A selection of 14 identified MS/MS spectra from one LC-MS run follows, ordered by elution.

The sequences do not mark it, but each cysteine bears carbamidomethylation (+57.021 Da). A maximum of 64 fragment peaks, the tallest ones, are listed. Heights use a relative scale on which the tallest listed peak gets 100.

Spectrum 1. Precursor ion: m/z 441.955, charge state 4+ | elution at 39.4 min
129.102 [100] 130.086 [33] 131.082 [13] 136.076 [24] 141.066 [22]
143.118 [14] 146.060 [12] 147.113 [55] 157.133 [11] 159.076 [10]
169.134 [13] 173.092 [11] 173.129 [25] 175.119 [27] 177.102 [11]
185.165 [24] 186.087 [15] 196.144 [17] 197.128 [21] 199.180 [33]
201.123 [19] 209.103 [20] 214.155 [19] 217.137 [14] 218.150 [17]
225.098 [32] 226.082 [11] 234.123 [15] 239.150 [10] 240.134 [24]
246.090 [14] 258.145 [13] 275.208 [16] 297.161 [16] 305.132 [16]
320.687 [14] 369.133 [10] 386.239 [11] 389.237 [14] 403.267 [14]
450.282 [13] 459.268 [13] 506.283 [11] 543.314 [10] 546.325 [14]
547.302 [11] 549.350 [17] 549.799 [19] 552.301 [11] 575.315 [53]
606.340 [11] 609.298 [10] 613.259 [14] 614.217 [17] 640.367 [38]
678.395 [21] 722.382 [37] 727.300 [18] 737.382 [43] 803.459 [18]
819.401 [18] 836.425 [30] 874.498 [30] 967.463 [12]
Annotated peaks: 147.113 -> y1; 275.208 -> y2; 403.267 -> y3; 575.315 -> y5; 722.382 -> y6; 836.425 -> y7; 967.463 -> y8; 186.087 -> b2; 129.102 -> y1-18; 130.086 -> y1-17; 386.239 -> y3-17; 819.401 -> y7-17; 369.133 -> AHC internal
Putative IDs:
#1 ANAHCMLMNFGDQKK (99%)
PTMs: only the fixed ones; Elemental formula: C73H117N23O22S3; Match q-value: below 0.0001; Measured neutral mass: 1763.791 Da

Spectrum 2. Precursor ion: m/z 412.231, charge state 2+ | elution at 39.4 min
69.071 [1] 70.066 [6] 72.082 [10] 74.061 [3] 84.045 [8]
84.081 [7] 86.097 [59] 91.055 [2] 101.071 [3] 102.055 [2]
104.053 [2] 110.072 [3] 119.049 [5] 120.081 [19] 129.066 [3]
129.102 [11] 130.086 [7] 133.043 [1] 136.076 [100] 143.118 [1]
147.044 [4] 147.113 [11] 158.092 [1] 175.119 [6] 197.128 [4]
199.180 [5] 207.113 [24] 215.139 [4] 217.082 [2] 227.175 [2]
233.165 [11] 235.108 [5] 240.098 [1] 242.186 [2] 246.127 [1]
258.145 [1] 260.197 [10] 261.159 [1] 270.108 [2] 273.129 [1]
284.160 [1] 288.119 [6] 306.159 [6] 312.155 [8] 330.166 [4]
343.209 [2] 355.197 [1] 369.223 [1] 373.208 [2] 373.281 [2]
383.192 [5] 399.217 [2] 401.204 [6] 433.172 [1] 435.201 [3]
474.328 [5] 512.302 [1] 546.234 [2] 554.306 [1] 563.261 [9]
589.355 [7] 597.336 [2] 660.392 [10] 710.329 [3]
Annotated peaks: 147.113 -> y1; 260.197 -> y2; 373.281 -> y3; 474.328 -> y4; 589.355 -> y5; 660.392 -> y6; 235.108 -> b2; 129.102 -> y1-18; 130.086 -> y1-17; 242.186 -> y2-18; 433.172 -> b4-18; 207.113 -> a2; 197.128 -> TL-18 internal; 199.180 -> LI-28 internal; 215.139 -> TL internal; 217.082 -> DT internal; 227.175 -> LI internal; 270.108 -> ADT-18 internal; 288.119 -> ADT internal; 312.155 -> DTL-18 internal; 330.166 -> DTL internal; 401.204 -> ADTL internal; 74.061 -> T immonium; 84.081 -> K-17 immonium; 86.097 -> L/I immonium; 136.076 -> Y immonium
Putative IDs:
#1 YADTLIK (99%)
PTMs: none; Elemental formula: C38H62N8O12; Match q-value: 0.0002; Species: Dicentrarchus labrax; Measured neutral mass: 822.447 Da

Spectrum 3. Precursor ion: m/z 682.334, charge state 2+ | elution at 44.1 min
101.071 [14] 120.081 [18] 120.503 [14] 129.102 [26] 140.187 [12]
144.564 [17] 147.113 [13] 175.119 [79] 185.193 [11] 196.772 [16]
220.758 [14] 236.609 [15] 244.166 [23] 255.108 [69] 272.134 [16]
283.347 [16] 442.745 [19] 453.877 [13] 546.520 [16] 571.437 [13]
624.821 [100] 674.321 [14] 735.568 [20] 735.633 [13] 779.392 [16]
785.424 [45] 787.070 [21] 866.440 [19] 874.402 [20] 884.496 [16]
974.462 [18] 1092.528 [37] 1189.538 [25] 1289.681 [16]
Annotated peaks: 175.119 -> y1; 866.440 -> y7; 1092.528 -> y9; 624.821 -> y10^2; 272.134 -> b2; 874.402 -> b7; 1189.538 -> b10; 255.108 -> b2-17; 101.071 -> Q immonium; 120.081 -> F immonium
Putative IDs:
#1 DRPEFTQLSDR (99%)
PTMs: none; Elemental formula: C57H90N18O21; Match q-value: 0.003; Species: Dicentrarchus labrax; Measured neutral mass: 1362.653 Da

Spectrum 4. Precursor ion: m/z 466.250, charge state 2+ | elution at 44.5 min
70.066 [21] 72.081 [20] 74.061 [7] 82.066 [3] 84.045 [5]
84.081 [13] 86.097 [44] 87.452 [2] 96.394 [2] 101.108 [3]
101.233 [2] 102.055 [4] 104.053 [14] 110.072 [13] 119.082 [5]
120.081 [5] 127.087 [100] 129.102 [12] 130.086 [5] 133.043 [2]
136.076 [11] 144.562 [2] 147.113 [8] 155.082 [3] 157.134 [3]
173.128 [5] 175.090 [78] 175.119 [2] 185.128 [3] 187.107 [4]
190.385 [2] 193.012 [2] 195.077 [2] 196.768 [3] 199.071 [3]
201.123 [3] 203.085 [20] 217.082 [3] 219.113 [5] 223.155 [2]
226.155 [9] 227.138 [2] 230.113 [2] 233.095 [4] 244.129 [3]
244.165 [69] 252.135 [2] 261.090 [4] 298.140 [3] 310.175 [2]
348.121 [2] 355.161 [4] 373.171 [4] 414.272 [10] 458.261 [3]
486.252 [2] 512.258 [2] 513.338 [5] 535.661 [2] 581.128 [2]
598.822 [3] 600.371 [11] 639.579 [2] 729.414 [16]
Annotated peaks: 147.113 -> y1; 244.165 -> y2; 414.272 -> y4; 513.338 -> y5; 600.371 -> y6; 729.414 -> y7; 203.085 -> b2; 129.102 -> y1-18; 130.086 -> y1-17; 226.155 -> y2-18; 227.138 -> y2-17; 175.090 -> a2; 187.107 -> SV internal; 199.071 -> ES-18 internal; 217.082 -> ES internal; 233.095 -> ME-28 internal; 244.129 -> SVG internal; 261.090 -> ME internal; 348.121 -> MES internal; 373.171 -> ESVG internal; 70.066 -> P immonium; 72.081 -> V immonium; 84.045 -> E-18 immonium; 84.081 -> K-17 immonium; 86.097 -> L/I immonium; 101.108 -> K immonium; 102.055 -> E immonium; 104.053 -> M immonium
Putative IDs:
#1 AMESVGLPK (99%)
PTMs: none; Elemental formula: C40H70N10O13S; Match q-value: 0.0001; Species: Dicentrarchus labrax; Measured neutral mass: 930.485 Da

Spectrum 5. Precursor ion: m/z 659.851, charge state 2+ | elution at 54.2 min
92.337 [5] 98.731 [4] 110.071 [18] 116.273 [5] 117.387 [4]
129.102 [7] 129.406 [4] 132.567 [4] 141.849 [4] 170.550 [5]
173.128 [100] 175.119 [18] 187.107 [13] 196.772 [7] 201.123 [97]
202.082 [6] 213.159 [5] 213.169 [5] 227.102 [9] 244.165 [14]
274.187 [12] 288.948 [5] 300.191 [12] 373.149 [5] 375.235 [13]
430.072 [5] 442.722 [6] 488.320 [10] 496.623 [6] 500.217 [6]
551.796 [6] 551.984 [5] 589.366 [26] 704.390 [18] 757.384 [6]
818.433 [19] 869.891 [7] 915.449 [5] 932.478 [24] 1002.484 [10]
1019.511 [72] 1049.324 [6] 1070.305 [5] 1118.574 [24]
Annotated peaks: 175.119 -> y1; 274.187 -> y2; 375.235 -> y3; 488.320 -> y4; 589.366 -> y5; 704.390 -> y6; 818.433 -> y7; 932.478 -> y8; 1019.511 -> y9; 1118.574 -> y10; 201.123 -> b2; 300.191 -> b3; 915.449 -> y8-17; 1002.484 -> y9-17; 173.128 -> a2; 187.107 -> VS internal; 202.082 -> SN internal; 213.159 -> LV internal
Putative IDs:
#1 SLVSNNDTLTVR (99%)
PTMs: none; Elemental formula: C54H95N17O21; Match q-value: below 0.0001; Measured neutral mass: 1317.687 Da

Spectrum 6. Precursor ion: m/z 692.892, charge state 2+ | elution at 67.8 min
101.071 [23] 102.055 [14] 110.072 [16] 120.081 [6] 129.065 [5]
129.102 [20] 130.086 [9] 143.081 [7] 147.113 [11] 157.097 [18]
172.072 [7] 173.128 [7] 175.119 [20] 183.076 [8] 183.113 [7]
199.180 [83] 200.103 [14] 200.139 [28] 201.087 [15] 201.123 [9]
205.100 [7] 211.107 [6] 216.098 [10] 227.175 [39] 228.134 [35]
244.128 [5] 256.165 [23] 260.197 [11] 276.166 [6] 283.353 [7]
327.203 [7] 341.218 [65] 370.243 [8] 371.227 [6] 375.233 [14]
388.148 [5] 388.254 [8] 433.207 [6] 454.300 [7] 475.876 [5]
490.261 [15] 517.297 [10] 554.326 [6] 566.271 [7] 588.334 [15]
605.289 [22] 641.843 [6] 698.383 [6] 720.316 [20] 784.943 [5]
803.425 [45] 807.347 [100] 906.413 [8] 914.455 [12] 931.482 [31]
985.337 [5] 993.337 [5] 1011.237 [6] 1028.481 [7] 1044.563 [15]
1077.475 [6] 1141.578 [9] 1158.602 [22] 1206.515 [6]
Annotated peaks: 147.113 -> y1; 260.197 -> y2; 388.254 -> y3; 517.297 -> y4; 588.334 -> y5; 803.425 -> y7; 931.482 -> y8; 1044.563 -> y9; 1158.602 -> y10; 227.175 -> b2; 341.218 -> b3; 454.300 -> b4; 129.102 -> y1-18; 130.086 -> y1-17; 370.243 -> y3-18; 371.227 -> y3-17; 698.383 -> y6-18; 914.455 -> y8-17; 1141.578 -> y10-17; 199.180 -> a2; 183.076 -> AE-18 internal; 200.103 -> QA internal; 200.139 -> IN-28 internal; 201.087 -> AE internal; 216.098 -> QS internal; 228.134 -> IN internal; 101.071 -> Q immonium; 102.055 -> E immonium
Putative IDs:
#1 IINLQSQAEQLK (99%)
PTMs: none; Elemental formula: C60H105N17O20; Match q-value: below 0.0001; Species: Dicentrarchus labrax; Measured neutral mass: 1383.769 Da

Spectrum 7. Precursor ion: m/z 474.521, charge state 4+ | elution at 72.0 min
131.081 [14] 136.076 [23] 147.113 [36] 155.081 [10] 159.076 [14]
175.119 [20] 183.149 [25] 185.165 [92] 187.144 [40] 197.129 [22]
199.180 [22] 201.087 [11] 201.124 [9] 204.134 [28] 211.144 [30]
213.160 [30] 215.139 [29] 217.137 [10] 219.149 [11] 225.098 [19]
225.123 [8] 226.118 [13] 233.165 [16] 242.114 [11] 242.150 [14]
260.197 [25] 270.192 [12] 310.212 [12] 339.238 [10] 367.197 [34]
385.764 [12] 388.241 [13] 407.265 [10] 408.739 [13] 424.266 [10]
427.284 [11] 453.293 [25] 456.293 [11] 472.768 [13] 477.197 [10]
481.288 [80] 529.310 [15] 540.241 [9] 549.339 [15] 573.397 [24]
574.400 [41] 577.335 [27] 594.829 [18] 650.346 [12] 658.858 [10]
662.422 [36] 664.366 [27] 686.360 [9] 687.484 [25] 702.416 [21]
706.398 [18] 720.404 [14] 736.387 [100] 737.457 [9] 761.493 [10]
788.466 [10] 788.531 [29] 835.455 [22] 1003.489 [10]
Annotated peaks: 147.113 -> y1; 204.134 -> y2; 367.197 -> y3; 577.335 -> y5; 664.366 -> y6; 1003.489 -> y9; 225.123 -> b2-18; 549.339 -> b5-18; 662.422 -> b6-18; 761.493 -> b7-18; 215.139 -> a2; 310.212 -> PLV internal; 339.238 -> KPL internal; 136.076 -> Y immonium
Putative IDs:
#1 ELVKPLVLDSHSPIYGK (90%)
PTMs: none; Elemental formula: C88H143N21O25; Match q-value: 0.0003; Species: Dicentrarchus labrax; Measured neutral mass: 1894.055 Da

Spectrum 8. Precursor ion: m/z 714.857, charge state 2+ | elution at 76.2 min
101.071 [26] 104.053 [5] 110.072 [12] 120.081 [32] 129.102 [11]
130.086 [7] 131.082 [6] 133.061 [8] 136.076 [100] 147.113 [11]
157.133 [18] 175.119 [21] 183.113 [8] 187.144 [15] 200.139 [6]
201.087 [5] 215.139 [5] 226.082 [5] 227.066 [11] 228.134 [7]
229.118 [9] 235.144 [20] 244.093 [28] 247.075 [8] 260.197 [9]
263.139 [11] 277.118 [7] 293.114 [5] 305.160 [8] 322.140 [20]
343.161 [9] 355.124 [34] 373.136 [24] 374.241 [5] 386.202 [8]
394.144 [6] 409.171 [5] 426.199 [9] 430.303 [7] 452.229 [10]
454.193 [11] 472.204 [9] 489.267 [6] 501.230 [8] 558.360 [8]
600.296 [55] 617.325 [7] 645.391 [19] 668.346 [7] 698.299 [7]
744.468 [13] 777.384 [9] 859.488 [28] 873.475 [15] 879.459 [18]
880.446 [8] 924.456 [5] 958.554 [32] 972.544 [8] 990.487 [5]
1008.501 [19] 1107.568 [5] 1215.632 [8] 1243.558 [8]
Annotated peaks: 147.113 -> y1; 260.197 -> y2; 374.241 -> y3; 489.267 -> y4; 617.325 -> y5; 879.459 -> y7; 1008.501 -> y8; 1107.568 -> y9; 322.140 -> b3; 129.102 -> y1-18; 130.086 -> y1-17; 600.296 -> y5-17; 990.487 -> y8-18; 131.082 -> a2; 343.161 -> VQD internal; 101.071 -> Q immonium; 136.076 -> Y immonium
Putative IDs:
#1 SAYVEYVQDNLK (99%)
PTMs: none; Elemental formula: C64H97N15O22; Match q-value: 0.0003; Species: Dicentrarchus labrax; Measured neutral mass: 1427.699 Da

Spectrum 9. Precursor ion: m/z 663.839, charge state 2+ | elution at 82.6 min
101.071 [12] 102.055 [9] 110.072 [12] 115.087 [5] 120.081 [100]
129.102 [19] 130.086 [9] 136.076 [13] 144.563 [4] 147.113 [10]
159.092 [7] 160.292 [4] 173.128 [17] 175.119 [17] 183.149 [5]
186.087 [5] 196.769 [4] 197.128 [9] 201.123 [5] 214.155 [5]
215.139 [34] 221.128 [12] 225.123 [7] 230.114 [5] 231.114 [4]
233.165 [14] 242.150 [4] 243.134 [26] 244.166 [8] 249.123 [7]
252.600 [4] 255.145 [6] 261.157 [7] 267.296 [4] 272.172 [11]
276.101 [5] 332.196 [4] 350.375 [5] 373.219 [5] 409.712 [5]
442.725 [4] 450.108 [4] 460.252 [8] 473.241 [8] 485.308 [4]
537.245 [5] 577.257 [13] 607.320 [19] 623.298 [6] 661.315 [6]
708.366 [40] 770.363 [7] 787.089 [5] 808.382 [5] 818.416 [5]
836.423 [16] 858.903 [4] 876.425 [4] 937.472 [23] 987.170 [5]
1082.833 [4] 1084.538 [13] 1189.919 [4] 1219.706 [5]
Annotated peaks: 175.119 -> y1; 272.172 -> y2; 373.219 -> y3; 460.252 -> y4; 607.320 -> y5; 708.366 -> y6; 836.423 -> y7; 937.472 -> y8; 1084.538 -> y9; 243.134 -> b2; 255.145 -> y2-17; 818.416 -> y7-18; 409.712 -> y7-18^2; 225.123 -> b2-18; 473.241 -> b4-18; 102.055 -> a1; 215.139 -> a2; 221.128 -> FT-28 internal; 230.114 -> TQ internal; 231.114 -> FT-18 internal; 233.165 -> LF-28 internal; 249.123 -> FT internal; 261.157 -> LF internal; 101.071 -> Q immonium; 120.081 -> F immonium
Putative IDs:
#1 ELFTQTFSTPR (99%)
PTMs: none; Elemental formula: C60H91N15O19; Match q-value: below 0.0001; Species: Dicentrarchus labrax; Measured neutral mass: 1325.663 Da

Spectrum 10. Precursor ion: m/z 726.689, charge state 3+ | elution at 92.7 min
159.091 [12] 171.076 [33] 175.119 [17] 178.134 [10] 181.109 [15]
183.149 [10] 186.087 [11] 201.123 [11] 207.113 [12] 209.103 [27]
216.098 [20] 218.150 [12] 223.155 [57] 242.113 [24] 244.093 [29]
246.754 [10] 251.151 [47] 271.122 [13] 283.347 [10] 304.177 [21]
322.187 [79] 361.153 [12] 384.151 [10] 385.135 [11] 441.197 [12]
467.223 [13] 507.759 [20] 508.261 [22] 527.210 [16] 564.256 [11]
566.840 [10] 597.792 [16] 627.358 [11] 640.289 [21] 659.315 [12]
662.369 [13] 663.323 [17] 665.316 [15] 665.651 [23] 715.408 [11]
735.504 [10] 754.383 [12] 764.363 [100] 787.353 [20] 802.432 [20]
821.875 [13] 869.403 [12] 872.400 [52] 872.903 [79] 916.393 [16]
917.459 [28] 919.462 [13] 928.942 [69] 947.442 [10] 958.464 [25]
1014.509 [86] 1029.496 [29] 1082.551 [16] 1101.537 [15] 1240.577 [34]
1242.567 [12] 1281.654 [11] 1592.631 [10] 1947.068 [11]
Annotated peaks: 175.119 -> y1; 640.289 -> y5; 787.353 -> y6; 916.393 -> y7; 1240.577 -> y10; 764.363 -> y12^2; 821.875 -> y13^2; 872.400 -> y14^2; 928.942 -> y15^2; 665.316 -> y16^3; 322.187 -> b3; 304.177 -> b3-18; 467.223 -> HLTD internal; 665.651 -> y16^3+i; 872.903 -> y14^2+i
Putative IDs:
#1 LAHLTDMRPNLEFYNMGR (99%)
PTMs: none; Elemental formula: C95H148N28O27S2; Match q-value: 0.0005; Species: Dicentrarchus labrax; Measured neutral mass: 2177.045 Da

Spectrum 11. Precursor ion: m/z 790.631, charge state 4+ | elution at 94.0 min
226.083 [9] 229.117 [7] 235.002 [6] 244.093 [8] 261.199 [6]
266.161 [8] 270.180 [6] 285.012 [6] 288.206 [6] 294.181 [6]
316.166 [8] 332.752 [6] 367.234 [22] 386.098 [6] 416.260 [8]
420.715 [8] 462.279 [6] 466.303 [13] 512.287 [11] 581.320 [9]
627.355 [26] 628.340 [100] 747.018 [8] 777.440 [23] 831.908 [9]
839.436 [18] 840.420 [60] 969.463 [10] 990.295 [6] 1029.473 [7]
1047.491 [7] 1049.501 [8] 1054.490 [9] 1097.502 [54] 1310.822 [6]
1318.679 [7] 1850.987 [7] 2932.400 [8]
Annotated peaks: 288.206 -> y2; 416.260 -> y3; 627.355 -> y5; 839.436 -> y7; 266.161 -> b2; 581.320 -> b5; 777.440 -> b7; 1318.679 -> b12; 831.908 -> b15^2; 1054.490 -> y18-17^2; 294.181 -> PVP internal; 316.166 -> PFA internal; 512.287 -> PFAPV internal
Putative IDs:
#1 HKPFAPVPCGNLTENWNEVEPDPNQLR selected as M+1 (90%)
PTMs: only the fixed ones; Elemental formula: C139H208N40O43S; Measured neutral mass: 3158.495 Da (M+1 peak)

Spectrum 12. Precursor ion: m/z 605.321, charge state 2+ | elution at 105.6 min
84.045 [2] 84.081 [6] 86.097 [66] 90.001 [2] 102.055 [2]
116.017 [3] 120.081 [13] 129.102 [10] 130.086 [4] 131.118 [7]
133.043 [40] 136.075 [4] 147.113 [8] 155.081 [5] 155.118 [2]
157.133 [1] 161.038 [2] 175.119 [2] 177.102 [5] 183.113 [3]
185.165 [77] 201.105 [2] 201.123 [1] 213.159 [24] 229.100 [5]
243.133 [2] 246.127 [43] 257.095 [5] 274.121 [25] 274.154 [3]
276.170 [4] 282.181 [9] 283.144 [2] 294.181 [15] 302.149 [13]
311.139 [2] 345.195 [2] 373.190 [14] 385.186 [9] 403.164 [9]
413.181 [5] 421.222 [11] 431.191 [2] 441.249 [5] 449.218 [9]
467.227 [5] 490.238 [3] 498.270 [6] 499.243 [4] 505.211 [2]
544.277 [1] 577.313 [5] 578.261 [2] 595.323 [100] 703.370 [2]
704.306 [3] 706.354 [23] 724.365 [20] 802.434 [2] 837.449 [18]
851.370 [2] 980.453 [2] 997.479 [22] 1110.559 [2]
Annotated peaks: 147.113 -> y1; 294.181 -> y2; 441.249 -> y3; 498.270 -> y4; 595.323 -> y5; 724.365 -> y6; 837.449 -> y7; 997.479 -> y8; 499.243 -> y8^2; 1110.559 -> y9; 213.159 -> b2; 373.190 -> b3; 129.102 -> y1-18; 130.086 -> y1-17; 276.170 -> y2-18; 706.354 -> y6-18; 980.453 -> y8-17; 490.238 -> y8-18^2; 185.165 -> a2; 345.195 -> a3; 155.081 -> PG internal; 243.133 -> IE internal; 246.127 -> LC-28 internal; 274.121 -> LC internal; 302.149 -> PGF internal; 403.164 -> CIE internal; 431.191 -> EPGF internal; 449.218 -> PGFF internal; 84.045 -> E-18 immonium; 84.081 -> K-17 immonium; 86.097 -> L/I immonium; 102.055 -> E immonium; 120.081 -> F immonium; 133.043 -> C(cam) immonium
Putative IDs:
#1 VLCIEPGFFK (99%)
PTMs: only the fixed ones; Elemental formula: C58H88N12O14S; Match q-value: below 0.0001; Species: Dicentrarchus labrax; Measured neutral mass: 1208.627 Da

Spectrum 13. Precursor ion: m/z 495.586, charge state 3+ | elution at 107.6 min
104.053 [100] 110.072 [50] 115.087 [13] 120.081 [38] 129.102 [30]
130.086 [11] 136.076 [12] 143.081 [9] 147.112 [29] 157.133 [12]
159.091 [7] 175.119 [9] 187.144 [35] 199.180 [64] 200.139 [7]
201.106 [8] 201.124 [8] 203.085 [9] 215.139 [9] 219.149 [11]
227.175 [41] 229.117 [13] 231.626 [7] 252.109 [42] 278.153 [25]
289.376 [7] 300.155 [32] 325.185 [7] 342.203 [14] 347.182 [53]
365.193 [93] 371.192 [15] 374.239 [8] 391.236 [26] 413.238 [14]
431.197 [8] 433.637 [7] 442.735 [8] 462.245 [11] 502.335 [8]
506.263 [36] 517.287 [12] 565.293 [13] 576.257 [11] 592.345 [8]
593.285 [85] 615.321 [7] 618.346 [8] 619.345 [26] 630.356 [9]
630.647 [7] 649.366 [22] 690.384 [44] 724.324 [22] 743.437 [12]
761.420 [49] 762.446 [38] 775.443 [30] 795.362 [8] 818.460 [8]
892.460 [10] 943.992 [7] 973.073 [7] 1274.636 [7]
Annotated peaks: 147.112 -> y1; 278.153 -> y2; 391.236 -> y3; 506.263 -> y4; 619.345 -> y5; 690.384 -> y6; 761.420 -> y7; 892.460 -> y8; 252.109 -> b2; 365.193 -> b3; 462.245 -> b4; 231.626 -> b4^2; 593.285 -> b5; 724.324 -> b6; 795.362 -> b7; 129.102 -> y1-18; 130.086 -> y1-17; 347.182 -> b3-18; 576.257 -> b5-17; 565.293 -> a5; 115.087 -> AA-28 internal; 143.081 -> AA internal; 201.124 -> ID-28 internal; 203.085 -> MA internal; 229.117 -> ID internal; 300.155 -> AID internal; 325.185 -> NLP internal; 342.203 -> IDL internal; 371.192 -> AAID internal; 413.238 -> AIDL internal; 104.053 -> M immonium; 110.072 -> H immonium
Putative IDs:
#1 HNLPMMAAIDLMK (99%)
PTMs: none; Elemental formula: C64H109N17O17S3; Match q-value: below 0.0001; Species: Dicentrarchus labrax; Measured neutral mass: 1483.736 Da

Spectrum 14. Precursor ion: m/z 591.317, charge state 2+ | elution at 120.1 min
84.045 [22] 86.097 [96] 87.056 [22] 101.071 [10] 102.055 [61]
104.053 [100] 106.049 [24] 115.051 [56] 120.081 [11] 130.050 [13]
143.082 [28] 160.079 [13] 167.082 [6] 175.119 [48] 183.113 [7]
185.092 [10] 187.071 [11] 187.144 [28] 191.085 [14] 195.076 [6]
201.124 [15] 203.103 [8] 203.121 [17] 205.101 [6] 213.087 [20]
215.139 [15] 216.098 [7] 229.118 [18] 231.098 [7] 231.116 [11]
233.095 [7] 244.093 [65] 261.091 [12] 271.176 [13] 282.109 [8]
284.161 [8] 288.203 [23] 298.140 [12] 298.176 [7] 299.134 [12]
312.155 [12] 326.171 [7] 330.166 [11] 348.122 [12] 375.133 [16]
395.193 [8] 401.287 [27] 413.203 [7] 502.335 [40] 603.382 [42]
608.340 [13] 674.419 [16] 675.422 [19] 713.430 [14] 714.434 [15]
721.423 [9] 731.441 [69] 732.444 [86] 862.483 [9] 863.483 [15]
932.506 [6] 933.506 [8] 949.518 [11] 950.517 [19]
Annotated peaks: 608.340 -> y6; 721.423 -> y7; 233.095 -> b2; 348.122 -> b3; 932.506 -> y9-17; 205.101 -> a2; 86.097 -> L/I immonium; 104.053 -> M immonium; 120.081 -> F immonium
Putative IDs:
#1 MTDLIGGLFSK (90%)
PTMs: none; Elemental formula: C53H88N12O16S; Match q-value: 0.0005; Measured neutral mass: 1180.619 Da

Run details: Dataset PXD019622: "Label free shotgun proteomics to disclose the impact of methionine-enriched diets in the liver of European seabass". Sample species: Dicentrarchus labrax. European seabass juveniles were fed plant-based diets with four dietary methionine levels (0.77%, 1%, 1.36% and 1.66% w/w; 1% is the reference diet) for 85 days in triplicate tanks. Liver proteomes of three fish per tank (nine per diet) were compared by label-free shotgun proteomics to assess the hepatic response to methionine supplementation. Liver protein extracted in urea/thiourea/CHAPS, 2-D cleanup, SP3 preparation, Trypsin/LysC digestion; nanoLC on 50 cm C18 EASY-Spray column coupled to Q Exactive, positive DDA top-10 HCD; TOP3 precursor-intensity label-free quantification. Experimental condition: material: liver; time: 85 days of feeding. Protease: trypsin. What were the spectra measured on? Q Exactive.